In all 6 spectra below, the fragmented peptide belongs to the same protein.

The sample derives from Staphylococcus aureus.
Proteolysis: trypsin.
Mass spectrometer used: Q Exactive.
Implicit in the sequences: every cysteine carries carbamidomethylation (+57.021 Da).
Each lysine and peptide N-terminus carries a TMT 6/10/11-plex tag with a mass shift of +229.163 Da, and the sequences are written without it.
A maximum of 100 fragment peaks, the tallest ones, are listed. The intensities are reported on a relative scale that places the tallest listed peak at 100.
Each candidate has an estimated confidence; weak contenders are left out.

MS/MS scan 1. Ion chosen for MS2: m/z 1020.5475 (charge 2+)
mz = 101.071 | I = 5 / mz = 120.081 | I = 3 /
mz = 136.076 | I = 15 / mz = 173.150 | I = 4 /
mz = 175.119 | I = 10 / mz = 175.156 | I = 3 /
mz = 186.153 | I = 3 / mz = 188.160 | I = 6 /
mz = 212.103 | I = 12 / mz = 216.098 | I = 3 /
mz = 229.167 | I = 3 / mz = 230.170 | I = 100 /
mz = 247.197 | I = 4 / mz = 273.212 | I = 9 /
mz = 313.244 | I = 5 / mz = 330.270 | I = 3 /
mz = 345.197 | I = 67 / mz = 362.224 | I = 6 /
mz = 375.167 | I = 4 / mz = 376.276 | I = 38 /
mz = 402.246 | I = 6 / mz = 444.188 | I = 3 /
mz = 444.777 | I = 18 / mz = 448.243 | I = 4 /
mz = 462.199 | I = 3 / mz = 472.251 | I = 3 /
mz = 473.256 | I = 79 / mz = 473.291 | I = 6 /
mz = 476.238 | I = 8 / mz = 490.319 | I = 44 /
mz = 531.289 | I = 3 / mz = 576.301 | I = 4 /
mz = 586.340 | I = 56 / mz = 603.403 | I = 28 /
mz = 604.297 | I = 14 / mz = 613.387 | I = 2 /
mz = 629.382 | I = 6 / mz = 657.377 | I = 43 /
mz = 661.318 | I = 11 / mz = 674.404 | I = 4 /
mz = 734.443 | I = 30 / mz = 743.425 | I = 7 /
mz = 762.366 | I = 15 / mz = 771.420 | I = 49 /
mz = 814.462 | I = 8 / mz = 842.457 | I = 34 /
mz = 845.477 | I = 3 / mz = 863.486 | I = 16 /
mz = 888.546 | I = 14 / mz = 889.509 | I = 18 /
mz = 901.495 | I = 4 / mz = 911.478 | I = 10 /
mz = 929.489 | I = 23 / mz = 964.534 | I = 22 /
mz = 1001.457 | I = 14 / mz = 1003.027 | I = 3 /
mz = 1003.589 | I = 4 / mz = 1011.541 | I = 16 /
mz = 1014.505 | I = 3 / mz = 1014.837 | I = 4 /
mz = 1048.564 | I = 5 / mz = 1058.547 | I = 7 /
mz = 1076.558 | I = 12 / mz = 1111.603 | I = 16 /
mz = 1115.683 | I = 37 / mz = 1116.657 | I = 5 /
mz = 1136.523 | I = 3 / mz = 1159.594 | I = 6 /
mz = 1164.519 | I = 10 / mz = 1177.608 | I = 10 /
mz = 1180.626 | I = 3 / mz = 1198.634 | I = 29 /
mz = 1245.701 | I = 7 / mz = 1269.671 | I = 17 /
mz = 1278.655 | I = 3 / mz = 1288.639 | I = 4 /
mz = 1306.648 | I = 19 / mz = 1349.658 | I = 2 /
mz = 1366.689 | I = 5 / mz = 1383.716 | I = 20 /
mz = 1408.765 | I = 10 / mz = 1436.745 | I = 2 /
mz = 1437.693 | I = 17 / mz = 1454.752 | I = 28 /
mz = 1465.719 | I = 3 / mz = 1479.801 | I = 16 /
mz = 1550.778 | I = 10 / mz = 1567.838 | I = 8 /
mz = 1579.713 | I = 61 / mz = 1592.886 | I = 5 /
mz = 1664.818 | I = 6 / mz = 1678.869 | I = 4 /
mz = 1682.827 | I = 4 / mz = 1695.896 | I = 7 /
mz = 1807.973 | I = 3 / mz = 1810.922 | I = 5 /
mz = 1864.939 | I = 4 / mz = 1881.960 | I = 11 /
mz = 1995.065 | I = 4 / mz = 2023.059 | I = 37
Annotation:
| m/z | ion |
|---|---|
| 376.276 | y1 +K |
| 490.319 | y2 +N |
| 603.403 | y3 +L |
| 734.443 | y4 +M |
| 863.486 | y5 +E |
| 964.534 | y6 +T |
| 1111.603 | y7 +F |
| 1198.634 | y8 +S |
| 1269.671 | y9 +A |
| 1383.716 | y10 +N |
| 1454.752 | y11 +A |
| 1567.838 | y12 +I |
| 1695.896 | y13 +Q |
| 345.197 | b1 +D |
| 473.256 | b2 +Q |
| 586.340 | b3 +I |
| 657.377 | b4 +A |
| 771.420 | b5 +N |
| 842.457 | b6 +A |
| 929.489 | b7 +S |
| 1076.558 | b8 +F |
| 1177.608 | b9 +T |
| 1306.648 | b10 +E |
| 1437.693 | b11 +M |
| 1550.778 | b12 +L |
| 1664.818 | b13 +N |
| 473.291 | y2-NH3 |
| 845.477 | y5-H2O |
| 1180.626 | y8-H2O |
| 1366.689 | y10-NH3 |
| 1436.745 | y11-H2O |
| 1678.869 | y13-NH3 |
| 911.478 | b7-H2O |
| 1058.547 | b8-H2O |
| 1159.594 | b9-H2O |
| 1288.639 | b10-H2O |
| 629.382 | a4 |
| 743.425 | a5 |
| 814.462 | a6 |
| 901.495 | a7 |
| 1048.564 | a8 |
| 1278.655 | a10 |
| 1011.541 | parent-H2O^2+ |
| 101.071 | immonium Q |
| 120.081 | immonium F |
| 230.170 | intact tag |
Peptide: DQIANASFTEMLNK
Assignment confidence: firm

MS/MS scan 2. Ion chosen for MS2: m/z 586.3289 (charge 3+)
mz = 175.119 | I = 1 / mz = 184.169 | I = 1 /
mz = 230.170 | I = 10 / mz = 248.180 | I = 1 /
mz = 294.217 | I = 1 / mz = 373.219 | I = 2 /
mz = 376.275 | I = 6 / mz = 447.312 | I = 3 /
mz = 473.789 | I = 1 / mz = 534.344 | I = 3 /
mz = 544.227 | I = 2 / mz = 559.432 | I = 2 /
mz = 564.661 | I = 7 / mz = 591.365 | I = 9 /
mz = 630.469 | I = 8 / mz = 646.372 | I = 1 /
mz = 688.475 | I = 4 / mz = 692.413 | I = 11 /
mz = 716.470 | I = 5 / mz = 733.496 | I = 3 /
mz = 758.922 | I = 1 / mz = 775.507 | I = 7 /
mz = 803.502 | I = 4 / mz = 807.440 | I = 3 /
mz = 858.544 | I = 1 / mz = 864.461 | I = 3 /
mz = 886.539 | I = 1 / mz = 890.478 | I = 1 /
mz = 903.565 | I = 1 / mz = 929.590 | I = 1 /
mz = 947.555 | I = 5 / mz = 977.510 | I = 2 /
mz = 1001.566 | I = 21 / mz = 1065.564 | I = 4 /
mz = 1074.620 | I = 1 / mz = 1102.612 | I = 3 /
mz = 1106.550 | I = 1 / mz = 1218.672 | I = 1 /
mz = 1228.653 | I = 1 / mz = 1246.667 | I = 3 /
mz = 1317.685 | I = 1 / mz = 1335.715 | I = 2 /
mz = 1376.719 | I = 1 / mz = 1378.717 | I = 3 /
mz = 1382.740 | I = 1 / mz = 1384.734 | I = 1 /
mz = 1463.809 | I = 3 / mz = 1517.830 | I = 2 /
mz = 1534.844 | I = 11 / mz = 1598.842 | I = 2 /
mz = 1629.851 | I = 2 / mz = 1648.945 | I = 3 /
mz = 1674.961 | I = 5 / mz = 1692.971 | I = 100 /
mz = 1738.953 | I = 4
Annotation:
| m/z | ion |
|---|---|
| 376.275 | y1 +K |
| 447.312 | y2 +A |
| 534.344 | y3 +S |
| 591.365 | y4 +G |
| 692.413 | y5 +T |
| 807.440 | y6 +D |
| 294.217 | b1^2+ +K |
| 716.470 | b2 +E |
| 803.502 | b3 +S |
| 1065.564 | b5 +M[+15.9949]D |
| 890.478 | y7-CH4SO |
| 977.510 | y8-CH4SO |
| 1106.550 | y9-CH4SO |
| 886.539 | b4-CH4SO |
| 1001.566 | b5-CH4SO |
| 1102.612 | b6-CH4SO |
| 1246.667 | b8-CH4SO |
| 559.432 | a1 |
| 688.475 | a2 |
| 775.507 | a3 |
| 230.170 | intact tag |
Peptide: KESM[+15.9949]DTGSAK
Assignment confidence: firm

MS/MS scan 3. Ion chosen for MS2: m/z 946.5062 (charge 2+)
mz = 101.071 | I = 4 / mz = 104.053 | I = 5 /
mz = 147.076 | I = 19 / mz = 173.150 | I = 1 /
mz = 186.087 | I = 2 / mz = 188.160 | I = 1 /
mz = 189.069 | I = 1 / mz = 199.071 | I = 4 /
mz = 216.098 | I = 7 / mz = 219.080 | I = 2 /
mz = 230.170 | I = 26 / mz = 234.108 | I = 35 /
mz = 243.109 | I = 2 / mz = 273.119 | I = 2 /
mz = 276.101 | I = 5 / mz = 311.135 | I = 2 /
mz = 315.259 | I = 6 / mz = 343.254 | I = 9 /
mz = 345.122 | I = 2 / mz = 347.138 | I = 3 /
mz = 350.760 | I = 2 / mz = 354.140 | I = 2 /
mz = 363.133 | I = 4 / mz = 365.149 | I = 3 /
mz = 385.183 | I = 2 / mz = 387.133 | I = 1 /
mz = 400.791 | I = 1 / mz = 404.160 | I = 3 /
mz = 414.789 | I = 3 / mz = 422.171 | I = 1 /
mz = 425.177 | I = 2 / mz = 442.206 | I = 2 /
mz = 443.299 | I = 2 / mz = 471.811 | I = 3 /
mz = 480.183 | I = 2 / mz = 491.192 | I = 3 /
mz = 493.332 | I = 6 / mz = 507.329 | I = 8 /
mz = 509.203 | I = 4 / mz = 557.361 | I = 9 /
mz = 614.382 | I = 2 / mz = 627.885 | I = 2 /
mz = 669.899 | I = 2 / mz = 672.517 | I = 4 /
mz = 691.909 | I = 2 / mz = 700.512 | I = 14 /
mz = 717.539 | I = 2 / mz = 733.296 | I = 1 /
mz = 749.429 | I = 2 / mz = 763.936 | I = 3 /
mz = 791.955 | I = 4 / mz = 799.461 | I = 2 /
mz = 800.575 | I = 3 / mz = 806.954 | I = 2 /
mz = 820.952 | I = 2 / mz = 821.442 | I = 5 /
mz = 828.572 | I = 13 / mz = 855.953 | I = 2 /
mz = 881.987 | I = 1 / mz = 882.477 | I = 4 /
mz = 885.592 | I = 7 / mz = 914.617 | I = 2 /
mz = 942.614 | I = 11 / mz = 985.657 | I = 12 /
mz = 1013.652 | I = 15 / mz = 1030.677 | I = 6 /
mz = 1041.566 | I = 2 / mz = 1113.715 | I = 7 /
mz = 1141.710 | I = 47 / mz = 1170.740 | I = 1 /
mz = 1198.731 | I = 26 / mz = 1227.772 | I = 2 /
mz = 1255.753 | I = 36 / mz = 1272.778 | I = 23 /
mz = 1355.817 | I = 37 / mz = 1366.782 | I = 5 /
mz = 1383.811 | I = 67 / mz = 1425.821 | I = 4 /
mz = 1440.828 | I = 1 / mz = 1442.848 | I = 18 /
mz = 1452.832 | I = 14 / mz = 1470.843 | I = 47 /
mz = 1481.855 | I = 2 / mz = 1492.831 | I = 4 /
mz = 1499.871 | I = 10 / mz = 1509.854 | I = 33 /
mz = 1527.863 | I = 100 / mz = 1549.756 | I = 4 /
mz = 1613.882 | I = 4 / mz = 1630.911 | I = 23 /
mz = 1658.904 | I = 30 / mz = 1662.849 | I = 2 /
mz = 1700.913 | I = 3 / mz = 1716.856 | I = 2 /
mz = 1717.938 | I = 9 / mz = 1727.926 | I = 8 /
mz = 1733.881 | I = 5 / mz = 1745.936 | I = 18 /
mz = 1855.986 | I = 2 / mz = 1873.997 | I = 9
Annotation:
| m/z | ion |
|---|---|
| 147.076 | y1 +Q |
| 234.108 | y2 +S |
| 365.149 | y3 +M |
| 422.171 | y4 +G |
| 509.203 | y5 +S |
| 1549.756 | y14 |
| 343.254 | b1 +L |
| 700.512 | b2 +K |
| 828.572 | b3 +Q |
| 885.592 | b4 +G |
| 942.614 | b5 +G |
| 1013.652 | b6 +A |
| 1141.710 | b7 +Q |
| 1198.731 | b8 +G |
| 1255.753 | b9 +G |
| 1383.811 | b10 +Q |
| 1470.843 | b11 +S |
| 1527.863 | b12 +G |
| 1658.904 | b13 +M |
| 1745.936 | b14 +S |
| 216.098 | y2-H2O |
| 347.138 | y3-H2O |
| 404.160 | y4-H2O |
| 491.192 | y5-H2O |
| 733.296 | y8-H2O |
| 1366.782 | b10-NH3 |
| 1452.832 | b11-H2O |
| 1509.854 | b12-H2O |
| 820.952 | b13-H2O^2+ |
| 821.442 | b13-NH3^2+ |
| 1727.926 | b14-H2O |
| 315.259 | a1 |
| 672.517 | a2 |
| 800.575 | a3 |
| 914.617 | a5 |
| 985.657 | a6 |
| 1113.715 | a7 |
| 1170.740 | a8 |
| 1355.817 | a10 |
| 1442.848 | a11 |
| 1499.871 | a12 |
| 1630.911 | a13 |
| 1717.938 | a14 |
| 186.087 | int QG |
| 189.069 | int GM |
| 219.080 | int MS |
| 243.109 | int QGG |
| 273.119 | int GQS |
| 276.101 | int SGM |
| 363.133 | int SGMS |
| 101.071 | immonium Q |
| 104.053 | immonium M |
| 230.170 | intact tag |
Peptide: LKQGGAQGGQSGMSQ
Assignment confidence: firm

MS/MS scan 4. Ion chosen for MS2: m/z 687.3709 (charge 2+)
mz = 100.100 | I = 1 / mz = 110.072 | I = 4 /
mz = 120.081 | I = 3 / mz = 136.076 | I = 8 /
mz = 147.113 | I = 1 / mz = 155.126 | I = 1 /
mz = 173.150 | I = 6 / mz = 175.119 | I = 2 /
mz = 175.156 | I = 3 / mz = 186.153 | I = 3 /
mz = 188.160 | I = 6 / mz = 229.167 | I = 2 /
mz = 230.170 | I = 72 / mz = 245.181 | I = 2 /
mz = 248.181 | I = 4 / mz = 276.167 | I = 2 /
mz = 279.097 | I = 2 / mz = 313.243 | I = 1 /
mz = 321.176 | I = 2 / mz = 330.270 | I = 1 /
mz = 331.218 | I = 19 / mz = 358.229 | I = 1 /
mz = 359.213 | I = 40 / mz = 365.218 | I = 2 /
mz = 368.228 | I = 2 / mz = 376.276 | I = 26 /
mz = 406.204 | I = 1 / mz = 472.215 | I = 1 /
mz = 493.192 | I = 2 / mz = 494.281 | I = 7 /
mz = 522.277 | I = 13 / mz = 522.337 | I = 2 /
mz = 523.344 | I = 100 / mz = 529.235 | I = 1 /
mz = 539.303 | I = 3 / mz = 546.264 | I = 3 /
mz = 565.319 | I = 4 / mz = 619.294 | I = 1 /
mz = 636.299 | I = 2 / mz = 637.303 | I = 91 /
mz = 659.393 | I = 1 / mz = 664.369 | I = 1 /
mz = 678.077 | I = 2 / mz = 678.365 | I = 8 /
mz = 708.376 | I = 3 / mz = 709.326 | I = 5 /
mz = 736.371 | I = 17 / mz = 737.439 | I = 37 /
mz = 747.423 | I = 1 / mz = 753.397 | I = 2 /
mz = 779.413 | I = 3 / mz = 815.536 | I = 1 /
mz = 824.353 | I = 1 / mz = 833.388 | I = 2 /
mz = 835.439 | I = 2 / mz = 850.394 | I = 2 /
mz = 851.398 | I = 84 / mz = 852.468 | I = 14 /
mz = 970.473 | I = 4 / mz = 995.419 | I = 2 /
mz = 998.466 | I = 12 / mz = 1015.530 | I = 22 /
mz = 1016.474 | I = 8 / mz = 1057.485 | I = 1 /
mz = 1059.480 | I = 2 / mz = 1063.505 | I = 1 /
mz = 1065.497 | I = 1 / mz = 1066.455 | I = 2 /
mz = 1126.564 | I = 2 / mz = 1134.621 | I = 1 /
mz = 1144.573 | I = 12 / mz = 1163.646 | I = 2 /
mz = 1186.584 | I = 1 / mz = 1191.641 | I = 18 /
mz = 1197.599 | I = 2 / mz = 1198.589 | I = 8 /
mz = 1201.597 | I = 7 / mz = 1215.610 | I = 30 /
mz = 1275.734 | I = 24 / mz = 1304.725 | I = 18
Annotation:
| m/z | ion |
|---|---|
| 376.276 | y1 +K |
| 523.344 | y2 +F |
| 737.439 | y4 +VD |
| 852.468 | y5 +D |
| 1015.530 | y6 +Y |
| 359.213 | b1 +E |
| 522.277 | b2 +Y |
| 637.303 | b3 +D |
| 736.371 | b4 +V |
| 851.398 | b5 +D |
| 998.466 | b6 +F |
| 835.439 | y5-NH3 |
| 619.294 | b3-H2O |
| 833.388 | b5-H2O |
| 331.218 | a1 |
| 494.281 | a2 |
| 708.376 | a4 |
| 970.473 | a6 |
| 678.365 | parent-H2O^2+ |
| 279.097 | int YD |
| 493.192 | int YDVD |
| 120.081 | immonium F |
| 136.076 | immonium Y |
| 230.170 | intact tag |
Peptide: EYDVDFK
Assignment confidence: firm

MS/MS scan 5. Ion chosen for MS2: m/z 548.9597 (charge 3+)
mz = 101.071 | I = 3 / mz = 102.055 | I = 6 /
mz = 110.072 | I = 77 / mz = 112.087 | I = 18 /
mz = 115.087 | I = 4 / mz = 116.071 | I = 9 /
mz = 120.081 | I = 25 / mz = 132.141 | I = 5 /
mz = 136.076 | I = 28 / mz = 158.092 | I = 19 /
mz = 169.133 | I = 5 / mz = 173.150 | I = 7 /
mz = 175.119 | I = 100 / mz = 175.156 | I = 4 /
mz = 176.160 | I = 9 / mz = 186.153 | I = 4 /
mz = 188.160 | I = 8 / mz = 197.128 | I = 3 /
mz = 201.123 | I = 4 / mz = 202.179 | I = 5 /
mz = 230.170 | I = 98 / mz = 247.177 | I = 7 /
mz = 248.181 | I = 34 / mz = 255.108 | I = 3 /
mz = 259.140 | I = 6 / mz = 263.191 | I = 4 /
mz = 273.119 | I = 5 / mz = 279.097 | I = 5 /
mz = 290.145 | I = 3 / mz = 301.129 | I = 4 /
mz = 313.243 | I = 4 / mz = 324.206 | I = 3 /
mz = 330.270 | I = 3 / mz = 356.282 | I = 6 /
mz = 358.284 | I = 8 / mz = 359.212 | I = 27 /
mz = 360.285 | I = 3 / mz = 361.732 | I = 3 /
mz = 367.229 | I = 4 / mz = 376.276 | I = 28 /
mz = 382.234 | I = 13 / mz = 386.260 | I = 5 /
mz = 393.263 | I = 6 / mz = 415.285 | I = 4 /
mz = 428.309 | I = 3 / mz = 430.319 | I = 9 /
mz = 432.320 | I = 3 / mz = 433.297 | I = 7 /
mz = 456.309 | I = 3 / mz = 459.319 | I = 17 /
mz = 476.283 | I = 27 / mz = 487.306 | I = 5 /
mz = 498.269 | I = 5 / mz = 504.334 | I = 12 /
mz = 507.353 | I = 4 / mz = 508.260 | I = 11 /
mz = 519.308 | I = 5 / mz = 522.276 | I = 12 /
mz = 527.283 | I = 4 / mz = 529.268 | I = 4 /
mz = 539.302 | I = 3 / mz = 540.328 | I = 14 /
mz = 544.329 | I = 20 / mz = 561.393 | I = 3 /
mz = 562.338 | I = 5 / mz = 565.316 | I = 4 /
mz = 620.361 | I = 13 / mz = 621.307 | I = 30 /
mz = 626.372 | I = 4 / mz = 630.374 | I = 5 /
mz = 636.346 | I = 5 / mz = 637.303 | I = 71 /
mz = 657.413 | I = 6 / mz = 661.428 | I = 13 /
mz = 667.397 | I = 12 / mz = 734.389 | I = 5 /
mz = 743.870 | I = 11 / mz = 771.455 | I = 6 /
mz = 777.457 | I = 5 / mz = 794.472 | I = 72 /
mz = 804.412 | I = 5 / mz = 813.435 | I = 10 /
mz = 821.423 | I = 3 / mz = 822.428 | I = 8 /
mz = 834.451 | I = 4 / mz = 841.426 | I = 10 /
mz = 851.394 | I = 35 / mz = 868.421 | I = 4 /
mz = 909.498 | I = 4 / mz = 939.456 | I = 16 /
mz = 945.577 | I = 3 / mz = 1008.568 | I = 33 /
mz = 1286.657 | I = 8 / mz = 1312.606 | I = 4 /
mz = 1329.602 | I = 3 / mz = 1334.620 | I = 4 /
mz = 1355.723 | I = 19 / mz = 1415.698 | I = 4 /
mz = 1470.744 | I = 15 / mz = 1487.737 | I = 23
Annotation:
| m/z | ion |
|---|---|
| 175.119 | y1 +R |
| 290.145 | y2 +D |
| 324.206 | y3^2+ +K |
| 794.472 | y4 +F |
| 909.498 | y5 +D |
| 1008.568 | y6 +V |
| 1286.657 | y8 +YD |
| 359.212 | b1 +E |
| 522.276 | b2 +Y |
| 637.303 | b3 +D |
| 851.394 | b5 +VD |
| 1355.723 | b7 +FK |
| 1470.744 | b8 +D |
| 158.092 | y1-NH3 |
| 273.119 | y2-NH3 |
| 630.374 | y3-NH3 |
| 620.361 | int DFK |
| 102.055 | immonium E |
| 112.087 | immonium R-NH3 |
| 120.081 | immonium F |
| 136.076 | immonium Y |
| 230.170 | intact tag |
Peptide: EYDVDFKDR
Assignment confidence: firm

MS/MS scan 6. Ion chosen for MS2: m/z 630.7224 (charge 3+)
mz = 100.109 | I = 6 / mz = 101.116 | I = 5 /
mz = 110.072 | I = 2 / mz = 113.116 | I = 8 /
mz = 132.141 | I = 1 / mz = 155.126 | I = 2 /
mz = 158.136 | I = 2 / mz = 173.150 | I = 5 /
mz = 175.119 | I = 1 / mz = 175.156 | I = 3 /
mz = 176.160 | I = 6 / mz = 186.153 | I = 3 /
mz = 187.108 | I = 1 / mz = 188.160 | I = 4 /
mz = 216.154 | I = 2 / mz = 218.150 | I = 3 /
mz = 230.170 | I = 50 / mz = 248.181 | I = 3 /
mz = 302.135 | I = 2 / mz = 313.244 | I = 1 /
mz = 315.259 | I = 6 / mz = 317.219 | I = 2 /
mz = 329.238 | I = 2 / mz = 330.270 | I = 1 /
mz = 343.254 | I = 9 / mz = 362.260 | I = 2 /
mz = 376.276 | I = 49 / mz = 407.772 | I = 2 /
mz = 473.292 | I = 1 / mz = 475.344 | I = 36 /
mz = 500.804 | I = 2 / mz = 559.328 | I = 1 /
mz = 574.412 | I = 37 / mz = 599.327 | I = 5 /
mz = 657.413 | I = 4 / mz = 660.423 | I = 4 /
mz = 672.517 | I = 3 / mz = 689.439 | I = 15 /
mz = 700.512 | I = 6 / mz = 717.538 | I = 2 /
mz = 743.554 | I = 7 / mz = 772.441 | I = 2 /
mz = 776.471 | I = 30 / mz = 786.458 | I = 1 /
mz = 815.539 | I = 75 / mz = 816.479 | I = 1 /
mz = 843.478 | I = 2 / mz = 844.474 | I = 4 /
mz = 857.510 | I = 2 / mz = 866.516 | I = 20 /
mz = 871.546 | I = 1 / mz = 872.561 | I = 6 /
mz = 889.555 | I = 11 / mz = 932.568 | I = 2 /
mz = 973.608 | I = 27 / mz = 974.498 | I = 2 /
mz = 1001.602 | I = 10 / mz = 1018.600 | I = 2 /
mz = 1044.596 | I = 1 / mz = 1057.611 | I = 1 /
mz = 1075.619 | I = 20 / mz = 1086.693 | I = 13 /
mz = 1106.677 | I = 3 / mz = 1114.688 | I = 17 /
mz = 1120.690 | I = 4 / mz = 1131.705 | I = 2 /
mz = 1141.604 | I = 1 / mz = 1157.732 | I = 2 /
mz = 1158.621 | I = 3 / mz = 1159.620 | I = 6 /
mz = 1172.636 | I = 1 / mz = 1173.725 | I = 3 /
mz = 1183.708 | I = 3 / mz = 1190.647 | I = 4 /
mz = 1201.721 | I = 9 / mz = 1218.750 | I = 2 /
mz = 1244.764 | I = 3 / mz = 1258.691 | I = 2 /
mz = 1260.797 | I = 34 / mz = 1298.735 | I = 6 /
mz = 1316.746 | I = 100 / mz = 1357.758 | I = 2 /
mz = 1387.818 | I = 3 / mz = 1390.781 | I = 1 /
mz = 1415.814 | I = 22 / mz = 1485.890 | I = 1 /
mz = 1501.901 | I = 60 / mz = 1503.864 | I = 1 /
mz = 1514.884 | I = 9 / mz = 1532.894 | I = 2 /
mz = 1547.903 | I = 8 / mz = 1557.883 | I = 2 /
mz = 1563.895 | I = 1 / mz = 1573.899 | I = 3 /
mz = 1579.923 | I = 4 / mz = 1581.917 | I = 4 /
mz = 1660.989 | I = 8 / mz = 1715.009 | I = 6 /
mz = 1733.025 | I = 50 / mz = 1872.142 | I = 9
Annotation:
| m/z | ion |
|---|---|
| 376.276 | y1 +K |
| 475.344 | y2 +V |
| 574.412 | y3 +V |
| 889.555 | y6 +VSE |
| 1018.600 | y7 +E |
| 1075.619 | y8 +G |
| 1190.647 | y9 +D |
| 1547.903 | y10 +K |
| 343.254 | b1 +L |
| 700.512 | b2 +K |
| 815.539 | b3 +D |
| 872.561 | b4 +G |
| 1001.602 | b5 +E |
| 1316.746 | b8 +VSE |
| 1415.814 | b9 +V |
| 1514.884 | b10 +V |
| 871.546 | y6-H2O |
| 1057.611 | y8-H2O |
| 1172.636 | y9-H2O |
| 1298.735 | b8-H2O |
| 315.259 | a1 |
| 672.517 | a2 |
| 973.608 | a5 |
| 1387.818 | a9 |
| 187.108 | int VS |
| 473.292 | int KD |
| 230.170 | intact tag |
Peptide: LKDGEVSEVVK
Assignment confidence: firm

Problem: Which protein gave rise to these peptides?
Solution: Foldase protein PrsA (prsA, P60747).

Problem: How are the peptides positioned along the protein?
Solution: DQIANASFTEMLNK (53-66), KESMDTGSAK (190-199), LKDGEVSEVVK (223-233), EYDVDFK (282-288), EYDVDFKDR (282-290), LKQGGAQGGQSGMSQ (306-320).

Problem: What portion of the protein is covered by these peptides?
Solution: 59 of 320 residues; coverage 18%.